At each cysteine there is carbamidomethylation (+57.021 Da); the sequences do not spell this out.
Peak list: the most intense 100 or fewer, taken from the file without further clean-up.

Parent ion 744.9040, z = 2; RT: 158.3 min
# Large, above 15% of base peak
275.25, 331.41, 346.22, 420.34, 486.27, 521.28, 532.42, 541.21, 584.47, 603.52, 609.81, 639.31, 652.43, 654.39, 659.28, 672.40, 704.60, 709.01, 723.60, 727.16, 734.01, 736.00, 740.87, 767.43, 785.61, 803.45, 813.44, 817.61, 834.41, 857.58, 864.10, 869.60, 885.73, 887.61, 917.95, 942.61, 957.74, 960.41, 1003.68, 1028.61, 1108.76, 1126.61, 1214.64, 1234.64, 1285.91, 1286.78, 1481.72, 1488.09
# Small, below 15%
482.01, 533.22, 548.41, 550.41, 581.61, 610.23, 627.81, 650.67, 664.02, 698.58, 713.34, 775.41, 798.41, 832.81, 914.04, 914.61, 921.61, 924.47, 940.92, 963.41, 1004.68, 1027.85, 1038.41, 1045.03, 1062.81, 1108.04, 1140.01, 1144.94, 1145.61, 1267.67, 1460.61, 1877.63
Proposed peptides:
1. DAEGLSVLTAWAAGK [firm]
Calculated mass: 1487.7620 Da
Explained intensity: 40%
Backbone bonds with an ion: 8 of 14
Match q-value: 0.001
Protein: Acetyl-CoA decarbonylase/synthase complex, subunit gamma (cdhE, A0A975B8R6)
Position in protein: 369-383
Protein's organism: Desulfonema limicola
Order not shown by the fragments: D1-L5, S6-V7, G14-K15
Ions assigned: y3 (275.25), y4 (346.22), y5 (532.42), y6 (603.52), y7 (704.60), y8 (817.61), y10 (1003.68), b5 (486.27), b7 (672.40), b8 (785.61), b10 (957.74), b12 (1214.64), b13 (1285.91), b7-H2O (654.39), b8-H2O (767.43), b13-H2O (1267.67), p-H2O 2+ (736.00), y10 isotope (1004.68), b13 isotope (1286.78)

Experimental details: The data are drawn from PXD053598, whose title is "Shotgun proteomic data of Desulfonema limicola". Sample: Desulfonema limicola str. Jadebusen. Recorded for this sample: strain: Jadebusen; material: cells; extract: whole-cell urea/thiourea lysate, tryptic in-solution digest (shotgun). Protease used: trypsin. Mass spectrometer used: Bruker Daltonics amaZon series. MS2 resolution: low (0.5 m/z tolerance).